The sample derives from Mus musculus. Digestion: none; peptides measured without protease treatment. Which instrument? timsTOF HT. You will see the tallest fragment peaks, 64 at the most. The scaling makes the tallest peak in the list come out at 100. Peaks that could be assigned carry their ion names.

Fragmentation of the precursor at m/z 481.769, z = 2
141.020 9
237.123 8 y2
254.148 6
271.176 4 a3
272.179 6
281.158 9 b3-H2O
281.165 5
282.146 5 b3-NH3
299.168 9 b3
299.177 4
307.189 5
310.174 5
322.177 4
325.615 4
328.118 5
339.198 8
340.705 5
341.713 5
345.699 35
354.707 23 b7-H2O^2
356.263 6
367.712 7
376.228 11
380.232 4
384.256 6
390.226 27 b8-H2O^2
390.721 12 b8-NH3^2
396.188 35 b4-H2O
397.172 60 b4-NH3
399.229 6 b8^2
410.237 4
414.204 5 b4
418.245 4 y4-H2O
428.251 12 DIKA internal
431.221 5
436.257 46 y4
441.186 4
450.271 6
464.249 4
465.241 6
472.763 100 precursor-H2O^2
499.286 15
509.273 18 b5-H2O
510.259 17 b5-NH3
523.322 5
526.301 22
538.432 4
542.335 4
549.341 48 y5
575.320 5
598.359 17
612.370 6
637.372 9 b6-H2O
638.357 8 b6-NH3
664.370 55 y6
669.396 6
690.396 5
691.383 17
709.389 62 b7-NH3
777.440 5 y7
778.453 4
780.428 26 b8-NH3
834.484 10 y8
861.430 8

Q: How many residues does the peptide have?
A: Length: 9 residues.

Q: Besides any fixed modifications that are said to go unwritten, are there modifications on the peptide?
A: None.

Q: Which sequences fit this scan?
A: QGLDIKAAF
Confidence: 0.99
Runners-up: none in contention

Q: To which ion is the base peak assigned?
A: The peak at m/z 472.763 is assigned to precursor-H2O^2, which represents the whole peptide after loss of water.

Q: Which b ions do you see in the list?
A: b3, b4 and b8.